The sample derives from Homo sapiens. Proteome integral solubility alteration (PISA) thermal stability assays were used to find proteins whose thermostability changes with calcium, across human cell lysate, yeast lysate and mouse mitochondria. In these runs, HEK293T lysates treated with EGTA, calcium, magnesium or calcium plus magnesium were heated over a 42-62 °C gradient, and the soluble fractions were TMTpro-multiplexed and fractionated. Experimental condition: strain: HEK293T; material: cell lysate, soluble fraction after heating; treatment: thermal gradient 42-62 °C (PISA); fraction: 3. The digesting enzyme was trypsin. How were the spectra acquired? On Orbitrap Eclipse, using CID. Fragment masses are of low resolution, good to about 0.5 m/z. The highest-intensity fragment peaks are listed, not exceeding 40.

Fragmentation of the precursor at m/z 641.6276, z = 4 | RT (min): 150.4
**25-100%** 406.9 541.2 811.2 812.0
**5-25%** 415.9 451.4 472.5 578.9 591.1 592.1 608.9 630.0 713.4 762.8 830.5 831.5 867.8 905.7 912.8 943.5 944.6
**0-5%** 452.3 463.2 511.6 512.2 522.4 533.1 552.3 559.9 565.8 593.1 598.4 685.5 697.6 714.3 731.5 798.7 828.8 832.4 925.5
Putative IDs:
1. (tmtpro)-DLPTVLPPGFTIGAIC(cam)K(tmtpro)R (prob. 0.90)
Molecular formula: C105[13C]14H197N25[15N]4O30S | Error: -1.6 ppm | Bonds covered: 5 of 17 | Order not shown by the fragments: D1-L2, P3-V5, P8-G9, F10-R18
Peak assignments: y9²⁺ at 685.5, y11²⁺ at 762.8, y12²⁺ at 811.2, y12³⁺ at 541.2, y13³⁺ at 578.9, b2 at 533.1, b5 at 830.5, b5²⁺ at 415.9, b6 at 943.5, b6²⁺ at 472.5, y9-H2O³⁺ at 451.4, b6-H2O at 925.5, b5+i at 831.5, b6+i at 944.6